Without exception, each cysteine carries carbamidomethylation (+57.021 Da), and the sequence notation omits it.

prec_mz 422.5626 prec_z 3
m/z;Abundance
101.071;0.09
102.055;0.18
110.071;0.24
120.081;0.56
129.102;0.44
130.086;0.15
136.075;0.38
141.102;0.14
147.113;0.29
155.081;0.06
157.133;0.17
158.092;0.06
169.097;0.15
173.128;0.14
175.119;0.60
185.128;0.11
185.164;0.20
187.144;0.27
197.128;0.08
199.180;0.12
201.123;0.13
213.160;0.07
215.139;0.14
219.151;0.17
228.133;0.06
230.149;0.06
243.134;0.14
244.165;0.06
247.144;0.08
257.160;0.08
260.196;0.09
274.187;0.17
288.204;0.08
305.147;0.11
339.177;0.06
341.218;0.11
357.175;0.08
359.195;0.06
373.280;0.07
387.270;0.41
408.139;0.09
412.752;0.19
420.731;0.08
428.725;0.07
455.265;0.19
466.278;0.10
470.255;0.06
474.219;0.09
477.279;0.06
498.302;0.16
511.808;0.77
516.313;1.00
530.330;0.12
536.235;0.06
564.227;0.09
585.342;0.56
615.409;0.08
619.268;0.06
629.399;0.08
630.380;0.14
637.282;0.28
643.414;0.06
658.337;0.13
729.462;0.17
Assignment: TKEDYIELVR (confident)
Order not shown by the fragments: T1-K2
Fragment matches: immonium E 102.055 | immonium Y 136.075 | y1-17 158.092 | y1 175.119 | b2 230.149 | y2-17 257.160 | y2 274.187 | b3 359.195 | y3 387.270 | int. EDY 408.139 | b4 474.219 | y4-18 498.302 | y4 516.313 | int. KEDY 536.235 | b5-18 619.268 | y5 629.399 | b5 637.282

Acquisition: The sample was prepared from Nasonia vitripennis. Proteins were cut into peptides with trypsin. Acquisition instrument: Q Exactive HF.